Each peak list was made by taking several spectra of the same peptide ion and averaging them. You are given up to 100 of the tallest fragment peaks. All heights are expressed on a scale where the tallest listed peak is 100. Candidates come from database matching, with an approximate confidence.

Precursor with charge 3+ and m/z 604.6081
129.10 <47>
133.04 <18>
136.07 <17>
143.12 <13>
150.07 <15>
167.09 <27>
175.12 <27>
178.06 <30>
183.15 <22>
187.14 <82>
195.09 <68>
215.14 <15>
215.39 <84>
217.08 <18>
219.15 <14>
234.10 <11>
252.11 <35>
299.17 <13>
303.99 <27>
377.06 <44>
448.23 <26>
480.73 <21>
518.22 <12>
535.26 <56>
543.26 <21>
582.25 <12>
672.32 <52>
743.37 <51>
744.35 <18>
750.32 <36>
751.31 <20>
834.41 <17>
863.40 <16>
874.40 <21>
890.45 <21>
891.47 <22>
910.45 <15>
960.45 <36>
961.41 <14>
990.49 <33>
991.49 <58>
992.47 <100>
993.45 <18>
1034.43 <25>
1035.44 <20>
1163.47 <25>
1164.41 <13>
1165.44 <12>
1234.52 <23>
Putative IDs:
* GHGLNVAEC(cam)MAHSAMAR (0.99)
Elemental formula: C72H118N26O23S3 | Calculated mass: 1810.8025 Da | Explained intensity: 34% | Source protein: Fumarate reductase flavoprotein subunit (frdA, P00363)
Peaks accounted for: [(133.04, "Imm-C(cam)"), (167.09, "a2"), (175.12, "y1"), (195.09, "b2"), (234.10, "b3-H2O"), (252.11, "b3"), (448.23, "y4"), (535.26, "y5"), (582.25, "y10²⁺"), (672.32, "y6"), (743.37, "y7"), (874.40, "y8"), (1034.43, "y9"), (1035.44, "y9 isotope"), (1163.47, "y10"), (1234.52, "y11")]

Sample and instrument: The sample originates from Escherichia coli. Which fragmentation method? HCD.